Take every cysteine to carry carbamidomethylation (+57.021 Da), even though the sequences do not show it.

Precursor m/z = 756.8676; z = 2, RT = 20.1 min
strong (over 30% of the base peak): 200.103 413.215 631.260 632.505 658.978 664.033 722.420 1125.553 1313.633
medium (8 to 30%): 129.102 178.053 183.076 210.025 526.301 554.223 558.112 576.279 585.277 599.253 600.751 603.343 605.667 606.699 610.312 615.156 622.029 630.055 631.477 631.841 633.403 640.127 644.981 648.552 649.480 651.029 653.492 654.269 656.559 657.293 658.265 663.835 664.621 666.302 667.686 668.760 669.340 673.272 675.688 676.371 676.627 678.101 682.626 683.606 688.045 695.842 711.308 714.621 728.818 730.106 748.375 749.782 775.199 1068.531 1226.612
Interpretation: AQSTGGSSDPVLHEK (prob. 0.99)
Modifications: none | Chemical formula: C62H101N19O25 | Cleavages seen: 7 of 14 | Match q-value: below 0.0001 | From protein: Golgin subfamily A member 3 (Golga3, P55937) | Organism: Mus musculus
Ions assigned:
m/z 129.102: y1-H2O
m/z 183.076: b2-NH3
m/z 200.103: b2
m/z 413.215: y3
m/z 526.301: y4
m/z 722.420: y6
m/z 1068.531: y10
m/z 1125.553: y11
m/z 1226.612: y12
m/z 1313.633: y13

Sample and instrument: The material is from Mus musculus. Proteolysis: trypsin. Note that the data were acquired on Orbitrap Eclipse with HCD fragmentation.